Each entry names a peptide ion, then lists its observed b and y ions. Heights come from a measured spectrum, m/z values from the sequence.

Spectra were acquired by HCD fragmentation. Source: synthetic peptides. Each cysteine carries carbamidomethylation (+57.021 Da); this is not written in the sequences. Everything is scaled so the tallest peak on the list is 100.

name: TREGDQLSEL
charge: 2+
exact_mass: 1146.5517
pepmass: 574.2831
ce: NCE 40
mz: [132.102, 258.156, 261.145, 387.199, 444.215, 444.220, 559.247, 687.306, 800.390, 887.422, 1016.464]
intensity: [28.5, 5.9, 3.7, 2.8, 6.2, 6.2, 100.0, 85.1, 16.7, 12.7, 7.9]
label: ["y1", "b2", "y2", "b3", "b8++", "b4", "b5", "b6", "b7", "b8", "b9"]

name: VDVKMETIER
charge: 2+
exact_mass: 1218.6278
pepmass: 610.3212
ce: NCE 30
mz: [175.119, 215.103, 304.162, 314.171, 417.246, 442.266, 453.739, 503.273, 518.293, 560.787, 573.307, 647.336, 702.349, 778.376, 906.471, 916.481, 1005.540, 1120.567]
intensity: [10.7, 15.5, 3.2, 4.9, 3.2, 2.0, 43.6, 62.5, 13.8, 24.3, 6.3, 34.0, 2.6, 100.0, 34.6, 0.7, 7.2, 4.0]
label: ["y1", "b2", "y2", "b3", "y3", "b4", "y7++", "y8++", "y4", "y9++", "b5", "y5", "b6", "y6", "y7", "b8", "y8", "y9"]

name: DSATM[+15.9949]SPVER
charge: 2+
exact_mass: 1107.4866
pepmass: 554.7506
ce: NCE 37
mz: [175.119, 203.066, 274.103, 304.162, 367.679, 375.151, 403.230, 418.203, 500.283, 587.315, 734.350, 835.398, 906.435]
intensity: [25.7, 21.0, 5.6, 7.4, 2.7, 5.4, 4.3, 4.4, 62.6, 100.0, 36.9, 26.9, 8.7]
label: ["y1", "b2", "b3", "y2", "y6++", "b4", "y3", "y7++", "y4", "y5", "y6", "y7", "y8"]

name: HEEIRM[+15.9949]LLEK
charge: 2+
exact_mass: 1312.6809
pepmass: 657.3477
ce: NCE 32
mz: [147.113, 267.109, 276.155, 389.239, 396.151, 406.690, 463.232, 509.235, 519.774, 584.295, 588.818, 665.337, 918.544, 925.456, 1038.540, 1047.587, 1167.583, 1176.629]
intensity: [79.6, 100.0, 32.6, 16.3, 17.6, 11.4, 44.6, 7.7, 34.8, 88.7, 23.2, 8.5, 8.4, 13.9, 22.6, 34.6, 15.6, 34.6]
label: ["y1", "b2", "y2", "y3", "b3", "b6++", "b7++", "b4", "b8++", "b9++", "y9++", "b5", "y7", "b7", "b8", "y8", "b9", "y9"]

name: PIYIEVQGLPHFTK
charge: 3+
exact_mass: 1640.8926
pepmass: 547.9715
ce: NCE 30
mz: [147.113, 211.144, 248.160, 315.174, 374.207, 395.229, 464.256, 487.292, 513.790, 532.288, 578.311, 616.334, 629.341, 634.854, 715.403, 716.385, 742.425, 799.446, 900.483, 927.505, 1026.573]
intensity: [13.2, 28.9, 9.1, 27.7, 22.4, 16.4, 4.3, 11.5, 5.0, 10.2, 4.7, 30.7, 100.0, 3.3, 13.3, 15.2, 5.7, 42.6, 12.8, 10.8, 8.4]
label: ["y1", "b2", "y2", "y5++", "b3", "y3", "y8++", "b4", "y9++", "y4", "y10++", "b5", "y5", "y11++", "b6", "y12++", "y6", "y7", "b8", "y8", "y9"]

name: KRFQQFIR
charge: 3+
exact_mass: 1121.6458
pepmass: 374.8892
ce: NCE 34
mz: [143.105, 144.605, 175.119, 216.640, 218.139, 280.669, 285.203, 288.203, 344.698, 432.272, 435.271, 474.774, 497.783, 560.330, 563.330, 688.389, 691.389, 835.457, 838.457]
intensity: [0.6, 0.7, 100.0, 22.1, 4.6, 17.6, 4.6, 83.8, 1.0, 11.6, 93.6, 0.4, 38.7, 14.1, 28.8, 2.0, 3.0, 0.5, 2.6]
label: ["b2++", "y2++", "y1", "b3++", "y3++", "b4++", "b2", "y2", "b5++", "b3", "y3", "b7++", "y7++", "b4", "y4", "b5", "y5", "b6", "y6"]

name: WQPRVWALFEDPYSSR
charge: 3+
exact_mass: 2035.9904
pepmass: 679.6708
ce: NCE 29
mz: [175.119, 262.151, 305.153, 315.145, 349.183, 362.667, 427.227, 462.746, 500.722, 512.246, 519.288, 557.264, 568.299, 592.822, 609.299, 667.367, 724.326, 853.369, 861.934, 924.484, 925.963, 1000.437, 1037.568, 1113.521, 1184.636, 1428.706]
intensity: [3.2, 1.2, 19.2, 18.6, 5.7, 3.2, 1.8, 11.1, 2.3, 6.6, 4.7, 0.9, 1.5, 1.6, 100.0, 3.3, 25.6, 27.8, 79.3, 21.5, 4.7, 22.0, 25.5, 5.7, 4.5, 3.8]
label: ["y1", "y2", "y5++", "b2", "y3", "y6++", "b6++", "b7++", "y8++", "y4", "b8++", "y9++", "b4", "b9++", "y5", "b5", "y6", "y7", "y14++", "b7", "y15++", "y8", "b8", "y9", "b9", "b11"]

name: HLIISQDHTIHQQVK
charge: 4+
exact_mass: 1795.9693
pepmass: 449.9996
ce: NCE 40
mz: [147.113, 246.181, 251.150, 320.182, 364.234, 374.240, 472.751, 475.253, 477.318, 495.778, 502.298, 523.275, 553.291, 617.320, 639.357, 648.346, 660.836, 752.441, 807.436, 853.489, 990.548, 1045.542]
intensity: [31.9, 14.4, 100.0, 6.5, 57.6, 6.2, 7.1, 4.3, 13.8, 5.3, 7.2, 8.8, 4.1, 4.3, 14.9, 2.9, 6.0, 4.3, 3.9, 6.1, 1.5, 2.1]
label: ["y1", "y2", "b2", "y5++", "b3", "y3", "b8++", "b12+++", "b4", "y8++", "y4", "b9++", "y9++", "y10++", "y5", "b11++", "y11++", "y6", "b7", "y7", "y8", "b9"]

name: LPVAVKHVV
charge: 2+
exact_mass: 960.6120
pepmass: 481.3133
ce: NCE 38
mz: [118.086, 211.144, 217.155, 310.213, 326.711, 354.214, 373.240, 376.245, 381.250, 422.774, 424.771, 480.318, 482.309, 608.413, 652.414, 751.482, 848.535]
intensity: [10.9, 49.3, 22.2, 7.0, 7.7, 100.0, 1.6, 6.4, 10.4, 1.0, 35.1, 3.9, 34.7, 2.2, 74.9, 31.4, 6.3]
label: ["y1", "b2", "y2", "b3", "y6++", "y3", "b7++", "y7++", "b4", "b8++", "y8++", "b5", "y4", "b6", "y6", "y7", "y8"]

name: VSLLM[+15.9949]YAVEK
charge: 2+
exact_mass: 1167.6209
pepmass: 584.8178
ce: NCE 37
mz: [147.113, 187.108, 276.155, 300.192, 375.224, 378.683, 413.276, 435.225, 446.261, 491.768, 535.284, 560.311, 609.324, 756.360, 794.412, 869.444, 982.528, 1069.560]
intensity: [38.2, 67.9, 51.9, 12.0, 64.0, 4.4, 3.2, 20.1, 58.2, 3.2, 1.0, 5.8, 100.0, 95.1, 4.8, 66.3, 18.6, 25.5]
label: ["y1", "b2", "y2", "b3", "y3", "y6++", "b4", "y7++", "y4", "y8++", "y9++", "b5", "y5", "y6", "b7", "y7", "y8", "y9"]

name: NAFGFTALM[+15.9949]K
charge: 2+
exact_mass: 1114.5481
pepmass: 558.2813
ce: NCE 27
mz: [147.113, 186.087, 294.148, 333.156, 363.696, 390.177, 407.232, 465.741, 478.269, 501.260, 537.246, 579.317, 726.385, 783.407, 930.475, 1001.512]
intensity: [7.1, 62.1, 12.2, 48.6, 1.3, 6.3, 9.0, 21.5, 11.9, 1.7, 1.5, 24.7, 21.0, 100.0, 91.1, 7.1]
label: ["y1", "b2", "y2", "b3", "y6++", "b4", "y3", "y8++", "y4", "y9++", "b5", "y5", "y6", "y7", "y8", "y9"]

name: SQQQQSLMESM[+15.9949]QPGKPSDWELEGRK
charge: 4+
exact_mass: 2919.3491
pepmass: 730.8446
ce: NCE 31
mz: [147.113, 216.098, 301.685, 344.156, 360.235, 459.246, 472.215, 489.278, 500.260, 591.958, 600.274, 602.362, 608.801, 620.969, 663.983, 672.849, 687.306, 701.360, 707.663, 745.358, 749.886, 774.368, 800.390, 813.915, 887.433, 902.427, 917.484, 930.949, 931.430, 995.470, 1032.511, 1060.991, 1117.533, 1161.049, 1216.596]
intensity: [6.9, 44.3, 4.8, 24.2, 11.8, 12.2, 17.1, 16.4, 5.1, 6.4, 9.4, 24.0, 23.9, 10.3, 9.5, 9.8, 6.6, 8.4, 17.7, 6.6, 100.0, 9.9, 5.9, 8.8, 10.6, 6.3, 7.1, 23.4, 29.3, 28.9, 5.2, 28.4, 7.8, 10.5, 31.1]
label: ["y1", "b2", "y5++", "b3", "y3", "y7++", "b4", "y4", "y13+++", "y15+++", "b5", "y5", "y10++", "y16+++", "y17+++", "y11++", "b6", "y12++", "y18+++", "y19+++", "y13++", "y20+++", "b7", "y14++", "y15++", "y23+++", "y7", "y16++", "b8", "y17++", "y8", "y18++", "y19++", "y20++", "y10"]